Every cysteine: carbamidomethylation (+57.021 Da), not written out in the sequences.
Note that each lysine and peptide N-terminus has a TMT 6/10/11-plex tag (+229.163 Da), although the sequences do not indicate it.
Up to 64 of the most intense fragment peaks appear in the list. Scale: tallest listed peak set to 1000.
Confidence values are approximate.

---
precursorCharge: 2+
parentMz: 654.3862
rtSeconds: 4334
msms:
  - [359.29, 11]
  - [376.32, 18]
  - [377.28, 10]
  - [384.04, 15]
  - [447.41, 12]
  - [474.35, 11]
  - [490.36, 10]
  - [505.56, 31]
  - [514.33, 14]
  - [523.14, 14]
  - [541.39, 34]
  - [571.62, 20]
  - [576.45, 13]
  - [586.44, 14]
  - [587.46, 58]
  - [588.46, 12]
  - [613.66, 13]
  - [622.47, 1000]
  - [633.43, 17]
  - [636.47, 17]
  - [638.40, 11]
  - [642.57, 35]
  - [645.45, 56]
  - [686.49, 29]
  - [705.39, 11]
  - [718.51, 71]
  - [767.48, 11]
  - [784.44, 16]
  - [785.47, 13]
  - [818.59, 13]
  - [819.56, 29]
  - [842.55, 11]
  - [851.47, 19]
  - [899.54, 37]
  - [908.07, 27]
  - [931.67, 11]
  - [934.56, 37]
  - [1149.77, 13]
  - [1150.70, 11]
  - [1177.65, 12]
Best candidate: M(ox)IIEEAK
Confidence in the match: 0.80
Alternatives: ELVDVM(ox)K 0.15
Another sequence also explains some of the peaks.
Neutral mass: 1306.758 Da
What each peak is (top candidate): 645.45 = precursor-H2O++

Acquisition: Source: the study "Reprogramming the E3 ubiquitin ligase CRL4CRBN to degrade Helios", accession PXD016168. Origin (species): Homo sapiens. Sample details: run type: fraction series; strain: Jurkat; material: cells; health: T-cell acute lymphoblastic leukemia cell line; time: 4 hours; tmt channels: vehicle (DMSO) x3, ALV1 1 µM, ALV2 1 µM; fraction: 18. The protein sample was treated with trypsin for digestion. The mass spectrometer used was Orbitrap Fusion Lumos, with CID as the fragmentation method. Expect fragment mass errors of up to 0.5 m/z.